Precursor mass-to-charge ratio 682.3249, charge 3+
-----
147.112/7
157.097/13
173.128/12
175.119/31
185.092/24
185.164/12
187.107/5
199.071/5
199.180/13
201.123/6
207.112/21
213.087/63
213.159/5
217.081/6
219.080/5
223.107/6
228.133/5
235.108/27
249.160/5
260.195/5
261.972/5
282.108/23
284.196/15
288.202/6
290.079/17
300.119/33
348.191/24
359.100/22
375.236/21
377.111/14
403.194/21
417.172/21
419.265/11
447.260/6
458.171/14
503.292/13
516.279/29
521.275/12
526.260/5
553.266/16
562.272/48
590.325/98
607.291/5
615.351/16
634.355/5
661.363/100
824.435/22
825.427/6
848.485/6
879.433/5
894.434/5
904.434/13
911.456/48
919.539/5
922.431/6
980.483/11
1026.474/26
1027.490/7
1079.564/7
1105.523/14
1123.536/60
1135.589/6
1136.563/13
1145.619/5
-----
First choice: YALVC[+57.0215]ESVPDSYASQSLR 0.99
Mods: carbamidomethylation on C5 | Molecular formula: C88H137N23O31S | Calculated mass: 2043.9572 Da | Precursor mass error: -2.1 ppm | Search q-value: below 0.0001 | Protein: Uncharacterized protein (TRIADDRAFT_21132, B3RNY6) | Measured neutral mass: 2043.953 Da
Peak identities:
-----
147.112/7 = ?
157.097/13 = ?
173.128/12 = int(SL-CO)
175.119/31 = y1
185.092/24 = int(PD-CO)
185.164/12 = int(LV-CO)
187.107/5 = int(SV)
199.071/5 = int(ES-H2O)
199.180/13 = ?
201.123/6 = int(SL)
207.112/21 = a2
213.087/63 = int(PD)
213.159/5 = int(LV)
217.081/6 = int(ES)
219.080/5 = ?
223.107/6 = ?
228.133/5 = ?
235.108/27 = b2
249.160/5 = ?
260.195/5 = ?
261.972/5 = ?
282.108/23 = int(PDS-H2O)
284.196/15 = int(ALV)
288.202/6 = y2
290.079/17 = int(C[+57.0215]E)
300.119/33 = int(PDS)
348.191/24 = b3
359.100/22 = int(C[+57.0215]ES-H2O)
375.236/21 = y3
377.111/14 = int(C[+57.0215]ES)
403.194/21 = ?
417.172/21 = ?
419.265/11 = a4
447.260/6 = b4
458.171/14 = ?
503.292/13 = y4
516.279/29 = ?
521.275/12 = ?
526.260/5 = ?
553.266/16 = y10-H2O 2+
562.272/48 = y10 2+
590.325/98 = y5
607.291/5 = b5
615.351/16 = ?
634.355/5 = ?
661.363/100 = y6
824.435/22 = ?
825.427/6 = ?
848.485/6 = ?
879.433/5 = ?
894.434/5 = y8-NH3
904.434/13 = ?
911.456/48 = y8
919.539/5 = ?
922.431/6 = b8
980.483/11 = ?
1026.474/26 = y9
1027.490/7 = ?
1079.564/7 = ?
1105.523/14 = y10-H2O
1123.536/60 = y10
1135.589/6 = ?
1136.563/13 = ?
1145.619/5 = ?
-----

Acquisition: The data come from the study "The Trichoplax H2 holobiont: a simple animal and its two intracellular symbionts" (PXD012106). organism=Trichoplax sp. H2. Sample conditions: material: whole animals. Enzyme: trypsin. Recorded with HCD fragmentation (instrument: Q Exactive).